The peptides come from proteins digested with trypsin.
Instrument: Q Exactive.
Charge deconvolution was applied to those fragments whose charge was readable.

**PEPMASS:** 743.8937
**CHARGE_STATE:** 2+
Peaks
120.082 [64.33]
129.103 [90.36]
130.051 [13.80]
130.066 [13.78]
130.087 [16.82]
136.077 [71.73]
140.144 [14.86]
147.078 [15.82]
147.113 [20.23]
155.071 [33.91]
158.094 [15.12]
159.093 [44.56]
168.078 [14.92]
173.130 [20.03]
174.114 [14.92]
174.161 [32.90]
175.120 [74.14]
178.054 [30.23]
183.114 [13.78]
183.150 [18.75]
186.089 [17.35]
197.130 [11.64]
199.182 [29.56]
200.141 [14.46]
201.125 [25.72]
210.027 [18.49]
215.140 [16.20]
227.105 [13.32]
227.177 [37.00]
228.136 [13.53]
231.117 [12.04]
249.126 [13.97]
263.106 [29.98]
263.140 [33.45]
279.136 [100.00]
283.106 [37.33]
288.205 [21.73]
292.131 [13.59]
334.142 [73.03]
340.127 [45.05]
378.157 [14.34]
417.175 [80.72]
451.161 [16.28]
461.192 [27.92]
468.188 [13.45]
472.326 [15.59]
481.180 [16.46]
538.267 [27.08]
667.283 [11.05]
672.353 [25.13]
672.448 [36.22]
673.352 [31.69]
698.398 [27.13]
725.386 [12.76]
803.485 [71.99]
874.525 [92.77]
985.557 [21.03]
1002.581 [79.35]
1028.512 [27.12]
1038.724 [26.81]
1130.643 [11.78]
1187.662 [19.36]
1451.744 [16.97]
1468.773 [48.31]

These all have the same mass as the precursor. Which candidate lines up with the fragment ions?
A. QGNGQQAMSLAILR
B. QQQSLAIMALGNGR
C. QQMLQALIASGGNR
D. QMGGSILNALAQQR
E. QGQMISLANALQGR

A, QGNGQQAMSLAILR. Compare the matched b and y ions: 10 for A, 1 for B, 1 for C, 1 for D and 2 for E.

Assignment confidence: near certain
Annotated peaks: a2 = 158.094, b2-H2O = 168.078, y1 = 175.120, b2 = 186.089, b3-NH3 = 283.106, y2 = 288.205, b4-NH3 = 340.127, b5-NH3 = 468.188, y4 = 472.326, b7-NH3 = 667.283, y6 = 672.448, y7 = 803.485, y8 = 874.525, y9-NH3 = 985.557, y9 = 1002.581, y10 = 1130.643, y11 = 1187.662